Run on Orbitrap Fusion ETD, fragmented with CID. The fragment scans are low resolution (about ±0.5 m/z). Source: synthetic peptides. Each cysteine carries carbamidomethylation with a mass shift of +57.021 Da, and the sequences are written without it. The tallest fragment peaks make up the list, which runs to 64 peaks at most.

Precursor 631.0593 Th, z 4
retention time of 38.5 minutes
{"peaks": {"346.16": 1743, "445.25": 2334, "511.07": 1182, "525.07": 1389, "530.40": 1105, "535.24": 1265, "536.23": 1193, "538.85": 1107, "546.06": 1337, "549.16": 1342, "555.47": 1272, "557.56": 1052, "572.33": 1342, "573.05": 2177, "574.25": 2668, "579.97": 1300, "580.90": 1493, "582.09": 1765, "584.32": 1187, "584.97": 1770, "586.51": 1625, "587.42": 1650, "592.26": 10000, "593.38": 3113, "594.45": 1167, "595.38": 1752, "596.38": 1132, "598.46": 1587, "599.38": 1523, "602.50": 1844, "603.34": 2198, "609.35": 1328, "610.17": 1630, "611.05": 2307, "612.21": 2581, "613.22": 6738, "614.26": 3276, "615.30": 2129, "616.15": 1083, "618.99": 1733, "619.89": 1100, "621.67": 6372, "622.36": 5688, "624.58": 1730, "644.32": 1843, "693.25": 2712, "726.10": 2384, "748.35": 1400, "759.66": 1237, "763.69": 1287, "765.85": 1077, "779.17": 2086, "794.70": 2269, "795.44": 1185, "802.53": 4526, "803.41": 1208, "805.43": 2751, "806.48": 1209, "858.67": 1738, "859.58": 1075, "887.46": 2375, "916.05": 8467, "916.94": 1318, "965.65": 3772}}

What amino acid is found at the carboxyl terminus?
Arginine (R).

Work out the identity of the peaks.
346.16 (y3 +NGR), 445.25 (y4 +V), 592.26 (y5 +F), 748.35 (y7 +GV), 805.43 (y8 +G), 603.34 (b12++), 802.53 (b16++), 887.46 (b18++ +LG), 916.05 (b19++ +G), 965.65 (b20++ +V), 593.38 (y5 13C), 806.48 (y8 13C)

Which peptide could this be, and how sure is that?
{"ADPFSAMHPGHGGVNQLGGVFVNGR": 0.99}

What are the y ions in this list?
y3, y4, y5, y7 and y8.

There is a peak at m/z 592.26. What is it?
m/z: 592.26 | Ion: y5 | Description: the last 5 residues (FVNGR), charge 1+

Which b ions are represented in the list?
b12, b16, b18, b19 and b20.